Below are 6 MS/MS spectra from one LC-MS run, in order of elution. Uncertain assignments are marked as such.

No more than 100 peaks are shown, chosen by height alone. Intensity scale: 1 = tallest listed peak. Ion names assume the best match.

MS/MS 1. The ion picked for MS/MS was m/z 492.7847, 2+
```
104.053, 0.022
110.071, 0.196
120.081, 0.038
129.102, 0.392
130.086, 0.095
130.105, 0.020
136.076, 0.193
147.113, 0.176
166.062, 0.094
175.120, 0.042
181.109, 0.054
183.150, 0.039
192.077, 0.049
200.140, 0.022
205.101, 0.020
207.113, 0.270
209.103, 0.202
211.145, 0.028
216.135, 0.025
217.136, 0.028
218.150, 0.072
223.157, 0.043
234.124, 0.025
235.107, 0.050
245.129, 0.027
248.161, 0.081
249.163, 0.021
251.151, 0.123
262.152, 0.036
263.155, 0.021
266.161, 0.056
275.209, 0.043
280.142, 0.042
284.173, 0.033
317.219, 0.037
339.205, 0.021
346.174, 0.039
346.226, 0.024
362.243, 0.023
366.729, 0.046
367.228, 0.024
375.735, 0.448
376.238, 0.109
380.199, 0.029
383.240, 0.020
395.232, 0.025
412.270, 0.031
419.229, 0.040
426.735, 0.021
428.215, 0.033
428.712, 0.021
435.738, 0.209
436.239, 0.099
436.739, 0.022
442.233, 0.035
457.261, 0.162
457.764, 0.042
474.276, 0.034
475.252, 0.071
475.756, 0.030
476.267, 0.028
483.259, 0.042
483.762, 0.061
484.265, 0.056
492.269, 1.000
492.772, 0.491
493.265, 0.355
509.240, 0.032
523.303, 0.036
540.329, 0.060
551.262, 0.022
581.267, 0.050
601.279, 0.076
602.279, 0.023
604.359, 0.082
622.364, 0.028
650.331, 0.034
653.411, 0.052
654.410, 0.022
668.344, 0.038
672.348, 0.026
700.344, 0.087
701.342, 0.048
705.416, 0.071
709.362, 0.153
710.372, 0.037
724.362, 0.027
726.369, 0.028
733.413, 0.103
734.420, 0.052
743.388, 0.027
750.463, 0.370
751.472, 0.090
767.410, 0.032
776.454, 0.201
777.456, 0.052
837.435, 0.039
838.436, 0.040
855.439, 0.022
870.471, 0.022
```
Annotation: no ion series assigned
Peptide: no confident match
Observed mass: 983.555 Da
Several fragments fit a peptide of similar m/z: AHASTTVVAK [z=2] - 147.113 -> y1, 209.103 -> b2, 218.150 -> y2, 280.142 -> b3, 317.219 -> y3, 705.416 -> y7, 767.410 -> b8, 776.454 -> y8, 838.436 -> b9

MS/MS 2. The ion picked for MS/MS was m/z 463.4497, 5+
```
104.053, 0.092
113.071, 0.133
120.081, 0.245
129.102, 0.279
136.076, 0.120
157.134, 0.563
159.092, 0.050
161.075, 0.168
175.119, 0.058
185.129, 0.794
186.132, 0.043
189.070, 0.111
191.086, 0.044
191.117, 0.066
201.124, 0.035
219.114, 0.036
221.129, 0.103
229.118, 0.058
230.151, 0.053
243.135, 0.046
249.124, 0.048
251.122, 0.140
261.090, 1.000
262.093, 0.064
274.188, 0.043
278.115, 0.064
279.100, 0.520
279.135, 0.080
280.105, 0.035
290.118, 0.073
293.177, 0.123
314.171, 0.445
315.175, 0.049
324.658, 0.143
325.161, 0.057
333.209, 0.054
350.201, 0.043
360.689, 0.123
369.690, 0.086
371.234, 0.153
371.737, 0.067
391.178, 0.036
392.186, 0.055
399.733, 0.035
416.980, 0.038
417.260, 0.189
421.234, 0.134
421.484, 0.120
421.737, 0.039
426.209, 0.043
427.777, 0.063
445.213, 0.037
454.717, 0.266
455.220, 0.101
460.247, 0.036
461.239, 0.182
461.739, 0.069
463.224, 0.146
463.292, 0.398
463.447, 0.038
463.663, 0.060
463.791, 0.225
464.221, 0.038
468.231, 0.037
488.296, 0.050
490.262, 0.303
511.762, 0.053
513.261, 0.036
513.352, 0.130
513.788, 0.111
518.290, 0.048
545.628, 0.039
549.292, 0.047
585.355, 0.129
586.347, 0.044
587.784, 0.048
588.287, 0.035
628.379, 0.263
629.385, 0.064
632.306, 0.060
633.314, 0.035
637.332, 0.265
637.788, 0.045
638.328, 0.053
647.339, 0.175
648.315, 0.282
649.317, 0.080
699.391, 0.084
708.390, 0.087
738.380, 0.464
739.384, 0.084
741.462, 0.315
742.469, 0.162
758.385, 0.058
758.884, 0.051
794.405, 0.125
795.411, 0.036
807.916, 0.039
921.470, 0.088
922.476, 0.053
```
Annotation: no ion series assigned
Peptide: no peptide assigned
Observed mass: 2312.212 Da

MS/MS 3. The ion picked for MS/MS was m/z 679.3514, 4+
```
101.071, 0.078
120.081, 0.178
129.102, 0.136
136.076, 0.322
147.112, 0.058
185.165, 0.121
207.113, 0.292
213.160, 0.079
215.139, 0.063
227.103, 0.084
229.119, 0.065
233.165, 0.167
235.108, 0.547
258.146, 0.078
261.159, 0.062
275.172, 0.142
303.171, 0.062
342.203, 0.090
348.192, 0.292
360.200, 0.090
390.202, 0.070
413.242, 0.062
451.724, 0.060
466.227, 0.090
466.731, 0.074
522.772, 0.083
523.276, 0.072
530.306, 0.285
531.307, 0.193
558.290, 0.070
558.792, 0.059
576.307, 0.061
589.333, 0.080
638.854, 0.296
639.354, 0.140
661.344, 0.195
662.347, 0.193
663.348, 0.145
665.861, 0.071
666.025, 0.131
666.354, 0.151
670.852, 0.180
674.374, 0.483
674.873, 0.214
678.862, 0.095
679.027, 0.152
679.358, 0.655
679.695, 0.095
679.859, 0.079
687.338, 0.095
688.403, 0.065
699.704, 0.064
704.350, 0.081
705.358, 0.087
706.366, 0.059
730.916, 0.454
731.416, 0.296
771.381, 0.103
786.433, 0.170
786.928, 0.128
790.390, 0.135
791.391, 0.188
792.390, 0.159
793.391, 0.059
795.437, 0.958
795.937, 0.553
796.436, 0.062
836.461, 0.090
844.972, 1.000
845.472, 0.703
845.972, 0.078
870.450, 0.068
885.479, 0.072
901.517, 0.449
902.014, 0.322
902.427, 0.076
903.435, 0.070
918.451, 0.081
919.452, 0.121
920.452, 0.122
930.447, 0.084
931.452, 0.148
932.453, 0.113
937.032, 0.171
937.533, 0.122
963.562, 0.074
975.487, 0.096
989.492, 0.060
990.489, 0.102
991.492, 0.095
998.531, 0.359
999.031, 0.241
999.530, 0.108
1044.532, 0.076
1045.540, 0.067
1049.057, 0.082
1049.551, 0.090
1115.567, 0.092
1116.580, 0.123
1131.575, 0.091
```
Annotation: 120.081 -> imm(F), 136.076 -> imm(Y), 233.165 -> a2, 261.159 -> b2, 666.025 -> y18 3+, 666.354 -> y18 3+ 13C, 699.704 -> y19 3+, 771.381 -> y6, 870.450 -> y7, 885.479 -> y16 2+, 998.531 -> y18 2+, 999.031 -> y18 2+ 13C, 999.530 -> y18 2+ 13C2, 1049.057 -> y19 2+, 1049.551 -> y19 2+ 13C
Peptide: LFGNGETPESTGIKGDKLVGNYYVR
Confidence in the match: leaning
Observed mass: 2713.376 Da
Probably co-isolated: YAIVEIAGQQFKVAKDQK [z=3] - 147.112 -> y1, 235.108 -> b2, 275.172 -> y2, 348.192 -> b3, 390.202 -> y3, 576.307 -> b5, 589.333 -> y5, 688.403 -> y6, 963.562 -> y8

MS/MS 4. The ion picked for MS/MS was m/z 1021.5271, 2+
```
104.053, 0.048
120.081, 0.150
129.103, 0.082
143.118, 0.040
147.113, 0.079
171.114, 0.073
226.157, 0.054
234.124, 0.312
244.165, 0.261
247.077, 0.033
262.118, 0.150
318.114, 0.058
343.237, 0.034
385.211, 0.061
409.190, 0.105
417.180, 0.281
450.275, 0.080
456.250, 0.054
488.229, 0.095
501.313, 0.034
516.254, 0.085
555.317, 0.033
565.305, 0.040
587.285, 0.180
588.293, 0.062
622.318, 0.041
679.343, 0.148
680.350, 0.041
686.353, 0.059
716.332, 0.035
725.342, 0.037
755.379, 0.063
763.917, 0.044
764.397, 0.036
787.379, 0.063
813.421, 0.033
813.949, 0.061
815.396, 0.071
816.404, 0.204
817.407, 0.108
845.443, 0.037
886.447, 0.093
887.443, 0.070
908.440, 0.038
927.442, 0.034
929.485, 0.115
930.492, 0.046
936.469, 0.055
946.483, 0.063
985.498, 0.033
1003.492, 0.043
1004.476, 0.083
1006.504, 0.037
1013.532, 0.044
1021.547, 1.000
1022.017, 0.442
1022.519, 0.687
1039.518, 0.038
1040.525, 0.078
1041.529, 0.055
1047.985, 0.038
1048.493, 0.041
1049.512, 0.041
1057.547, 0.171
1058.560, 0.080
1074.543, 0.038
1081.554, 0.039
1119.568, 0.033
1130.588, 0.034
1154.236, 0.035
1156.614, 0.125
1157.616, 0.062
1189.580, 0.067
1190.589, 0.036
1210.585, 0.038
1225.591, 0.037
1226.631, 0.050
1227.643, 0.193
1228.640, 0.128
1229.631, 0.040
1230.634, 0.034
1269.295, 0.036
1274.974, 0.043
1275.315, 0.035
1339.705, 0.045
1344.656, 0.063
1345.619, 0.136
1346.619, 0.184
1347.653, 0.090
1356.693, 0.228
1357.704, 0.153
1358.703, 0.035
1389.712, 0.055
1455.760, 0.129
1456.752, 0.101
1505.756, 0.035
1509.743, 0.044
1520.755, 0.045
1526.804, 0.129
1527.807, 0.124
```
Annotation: no ion series assigned
Peptide: no peptide assigned
Observed mass: 2041.040 Da

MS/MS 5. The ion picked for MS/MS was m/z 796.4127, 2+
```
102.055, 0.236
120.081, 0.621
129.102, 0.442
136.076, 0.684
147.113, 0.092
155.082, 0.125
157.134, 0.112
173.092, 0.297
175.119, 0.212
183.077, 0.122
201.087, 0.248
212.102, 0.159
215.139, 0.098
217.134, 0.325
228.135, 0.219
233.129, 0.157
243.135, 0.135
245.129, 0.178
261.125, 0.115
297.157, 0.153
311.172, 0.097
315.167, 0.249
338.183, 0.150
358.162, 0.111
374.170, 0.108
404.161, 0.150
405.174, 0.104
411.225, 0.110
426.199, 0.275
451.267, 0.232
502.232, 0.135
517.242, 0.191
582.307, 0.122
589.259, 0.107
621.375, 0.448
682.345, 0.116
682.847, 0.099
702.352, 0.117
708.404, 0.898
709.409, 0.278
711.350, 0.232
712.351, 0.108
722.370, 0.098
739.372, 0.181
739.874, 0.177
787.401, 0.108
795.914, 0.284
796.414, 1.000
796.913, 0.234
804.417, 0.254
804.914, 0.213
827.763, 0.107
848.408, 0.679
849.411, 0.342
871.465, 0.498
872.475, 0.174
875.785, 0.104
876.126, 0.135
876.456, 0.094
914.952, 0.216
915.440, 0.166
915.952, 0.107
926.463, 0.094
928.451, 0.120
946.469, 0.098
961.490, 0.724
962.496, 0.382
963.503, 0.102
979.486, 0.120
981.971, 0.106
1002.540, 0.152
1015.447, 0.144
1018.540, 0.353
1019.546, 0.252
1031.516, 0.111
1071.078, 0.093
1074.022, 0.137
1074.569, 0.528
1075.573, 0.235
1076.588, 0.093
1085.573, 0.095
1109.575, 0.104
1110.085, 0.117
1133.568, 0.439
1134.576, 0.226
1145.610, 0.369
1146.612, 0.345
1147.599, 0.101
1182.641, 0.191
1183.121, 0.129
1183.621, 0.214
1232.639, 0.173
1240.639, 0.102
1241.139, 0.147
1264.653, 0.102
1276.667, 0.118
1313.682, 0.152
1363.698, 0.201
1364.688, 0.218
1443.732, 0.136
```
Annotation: no ion series assigned
Peptide: none found
Observed mass: 1590.811 Da
Several fragments fit a peptide of similar m/z: EALEDPYFVDRKLYPNVDFYSGIIYR [z=4] - 175.119 -> y1, 201.087 -> b2, 338.183 -> y2, 451.267 -> y3, 621.375 -> y5, 708.404 -> y6, 871.465 -> y7, 1018.540 -> y8, 1133.568 -> y9, 1232.639 -> y10, 1443.732 -> y12

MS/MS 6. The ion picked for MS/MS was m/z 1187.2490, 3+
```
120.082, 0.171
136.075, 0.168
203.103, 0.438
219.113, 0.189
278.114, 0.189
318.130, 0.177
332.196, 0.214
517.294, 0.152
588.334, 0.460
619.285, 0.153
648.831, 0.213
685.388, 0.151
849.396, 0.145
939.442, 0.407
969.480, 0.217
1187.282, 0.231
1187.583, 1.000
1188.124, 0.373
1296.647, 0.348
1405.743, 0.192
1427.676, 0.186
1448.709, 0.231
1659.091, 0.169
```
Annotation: no ion series assigned
Peptide: unknown
Observed mass: 3558.725 Da

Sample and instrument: Species listed for the study: Cellulophaga lytica and Pseudosulfitobacter pseudonitzschiae. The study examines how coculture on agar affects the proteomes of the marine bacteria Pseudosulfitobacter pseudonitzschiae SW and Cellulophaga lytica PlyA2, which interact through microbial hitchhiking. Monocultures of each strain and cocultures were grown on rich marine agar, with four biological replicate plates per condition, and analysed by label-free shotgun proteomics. Recorded for this sample: material: cells from agar colonies; medium: RMAR agar (1.2% agar). For digestion, trypsin was used. Which instrument and fragmentation? Orbitrap Exploris 480 and HCD.